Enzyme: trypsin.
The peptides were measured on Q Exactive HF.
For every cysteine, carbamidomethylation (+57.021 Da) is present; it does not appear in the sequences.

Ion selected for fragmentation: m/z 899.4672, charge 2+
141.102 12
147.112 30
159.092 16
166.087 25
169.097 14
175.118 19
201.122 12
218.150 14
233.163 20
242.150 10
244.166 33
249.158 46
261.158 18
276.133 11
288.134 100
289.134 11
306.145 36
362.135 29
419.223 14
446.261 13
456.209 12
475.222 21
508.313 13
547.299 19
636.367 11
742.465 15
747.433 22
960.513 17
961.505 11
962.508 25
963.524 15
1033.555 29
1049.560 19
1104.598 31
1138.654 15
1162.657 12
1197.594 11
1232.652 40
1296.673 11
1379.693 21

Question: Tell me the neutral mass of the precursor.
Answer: 1796.920 Da [(m/z − 1.00728) × 2].

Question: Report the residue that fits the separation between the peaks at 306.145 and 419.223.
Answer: A residue mass of 113.084, that of leucine or isoleucine (L/I), matches the observed gap of 113.078.

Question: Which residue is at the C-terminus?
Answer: Lysine, written K.

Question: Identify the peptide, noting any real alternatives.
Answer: GTFLFGAAASQSLTDIAK
Confidence in the match: very high, 99%

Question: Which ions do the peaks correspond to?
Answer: 288.134 = b3-18, 1232.652 = y13, 306.145 = b3, 1104.598 = y11, 147.112 = y1, 1033.555 = y10, 962.508 = y9, 747.433 = y7, 1379.693 = y14, 233.163 = internal-FL-28, 547.299 = y5, 261.158 = internal-FL, 218.150 = y2, 419.223 = b4, 446.261 = y4, 201.122 = y2-17, 276.133 = internal-FGA

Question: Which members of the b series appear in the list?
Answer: b3 and b4.